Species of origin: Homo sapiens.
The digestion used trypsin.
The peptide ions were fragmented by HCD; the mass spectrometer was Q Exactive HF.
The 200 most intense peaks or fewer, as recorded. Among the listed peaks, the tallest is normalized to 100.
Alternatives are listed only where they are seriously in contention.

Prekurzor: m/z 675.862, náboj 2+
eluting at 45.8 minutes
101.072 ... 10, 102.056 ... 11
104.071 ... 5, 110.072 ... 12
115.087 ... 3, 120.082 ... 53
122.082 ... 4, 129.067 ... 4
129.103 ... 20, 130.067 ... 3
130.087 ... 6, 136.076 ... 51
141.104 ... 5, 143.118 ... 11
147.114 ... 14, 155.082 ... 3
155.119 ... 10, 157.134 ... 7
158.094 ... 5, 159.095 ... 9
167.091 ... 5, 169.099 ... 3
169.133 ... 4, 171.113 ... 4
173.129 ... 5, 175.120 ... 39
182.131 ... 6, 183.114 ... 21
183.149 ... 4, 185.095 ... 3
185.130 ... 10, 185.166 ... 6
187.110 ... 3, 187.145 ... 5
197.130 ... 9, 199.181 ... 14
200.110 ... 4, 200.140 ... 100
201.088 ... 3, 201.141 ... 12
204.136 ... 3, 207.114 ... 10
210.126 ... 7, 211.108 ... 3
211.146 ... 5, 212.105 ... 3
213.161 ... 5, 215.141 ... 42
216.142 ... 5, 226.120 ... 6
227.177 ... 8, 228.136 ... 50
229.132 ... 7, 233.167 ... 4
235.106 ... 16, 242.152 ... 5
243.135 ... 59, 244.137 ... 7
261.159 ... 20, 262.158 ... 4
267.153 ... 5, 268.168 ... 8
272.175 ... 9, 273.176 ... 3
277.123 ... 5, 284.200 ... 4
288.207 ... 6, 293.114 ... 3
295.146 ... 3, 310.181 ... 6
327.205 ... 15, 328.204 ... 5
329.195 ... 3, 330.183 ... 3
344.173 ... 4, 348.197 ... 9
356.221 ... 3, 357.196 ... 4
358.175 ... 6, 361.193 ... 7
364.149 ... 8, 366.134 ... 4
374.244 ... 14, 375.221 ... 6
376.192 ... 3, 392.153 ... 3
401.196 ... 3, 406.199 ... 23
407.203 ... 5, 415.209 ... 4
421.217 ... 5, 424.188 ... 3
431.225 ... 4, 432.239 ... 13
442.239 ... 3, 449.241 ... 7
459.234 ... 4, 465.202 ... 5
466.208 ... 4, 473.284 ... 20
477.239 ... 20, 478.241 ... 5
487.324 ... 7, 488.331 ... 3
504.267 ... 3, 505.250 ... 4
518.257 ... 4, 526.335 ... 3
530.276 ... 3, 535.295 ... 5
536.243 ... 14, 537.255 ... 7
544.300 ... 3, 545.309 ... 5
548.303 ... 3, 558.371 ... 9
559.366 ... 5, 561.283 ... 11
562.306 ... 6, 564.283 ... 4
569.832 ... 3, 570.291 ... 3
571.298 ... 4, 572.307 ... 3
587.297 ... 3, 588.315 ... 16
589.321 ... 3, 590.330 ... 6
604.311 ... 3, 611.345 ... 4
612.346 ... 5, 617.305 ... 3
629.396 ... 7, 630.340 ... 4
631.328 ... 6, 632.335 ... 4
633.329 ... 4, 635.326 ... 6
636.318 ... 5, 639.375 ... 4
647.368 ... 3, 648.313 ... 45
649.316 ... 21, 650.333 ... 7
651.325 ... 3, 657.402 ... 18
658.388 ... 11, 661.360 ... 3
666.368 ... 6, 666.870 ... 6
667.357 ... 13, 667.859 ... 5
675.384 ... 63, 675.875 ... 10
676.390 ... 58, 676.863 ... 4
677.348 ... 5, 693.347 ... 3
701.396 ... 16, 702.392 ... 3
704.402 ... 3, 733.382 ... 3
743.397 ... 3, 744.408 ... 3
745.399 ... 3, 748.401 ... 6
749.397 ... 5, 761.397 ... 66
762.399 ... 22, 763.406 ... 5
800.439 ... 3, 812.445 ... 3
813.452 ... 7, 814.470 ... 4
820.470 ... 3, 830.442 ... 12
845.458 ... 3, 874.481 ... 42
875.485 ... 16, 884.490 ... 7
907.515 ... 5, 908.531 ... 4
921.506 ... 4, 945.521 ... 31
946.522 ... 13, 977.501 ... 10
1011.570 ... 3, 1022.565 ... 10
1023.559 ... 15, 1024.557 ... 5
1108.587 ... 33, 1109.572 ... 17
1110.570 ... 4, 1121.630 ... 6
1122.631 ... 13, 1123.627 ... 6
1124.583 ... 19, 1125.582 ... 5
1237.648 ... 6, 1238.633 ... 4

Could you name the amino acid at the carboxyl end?
Arginine, written R.

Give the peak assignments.
175.120 y1 +R, 432.239 y3 +AW, 561.283 y4 +E, 648.313 y5 +S, 761.397 y6 +I, 874.481 y7 +I, 945.521 y8 +A, 1108.587 y9 +Y, 243.135 b2 +LQ[Deamidated], 406.199 b3 +Y, 477.239 b4 +A, 590.330 b5 +I, 158.094 y1-17, 344.173 y2-17, 415.209 y3-17, 743.397 y6-18, 215.141 a2, 449.241 a4, 348.197 internal YAI, 364.149 internal Q[Deamidated]YA, 102.056 imm. E, 136.076 imm. Y, 159.095 imm. W, 216.142 a2 iso1, 244.137 b2 iso1, 407.203 b3 iso1, 478.241 b4 iso1, 649.316 y5 iso1, 762.399 y6 iso1, 763.406 y6 iso2, 875.485 y7 iso1, 946.522 y8 iso1

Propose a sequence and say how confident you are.
LQ[Deamidated]YAIISEAWR (prob. 0.99)

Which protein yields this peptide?
Lambda-crystallin homolog (CRYL1, Q9Y2S2), residues 198 to 208.

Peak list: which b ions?
b2, b3, b4 and b5.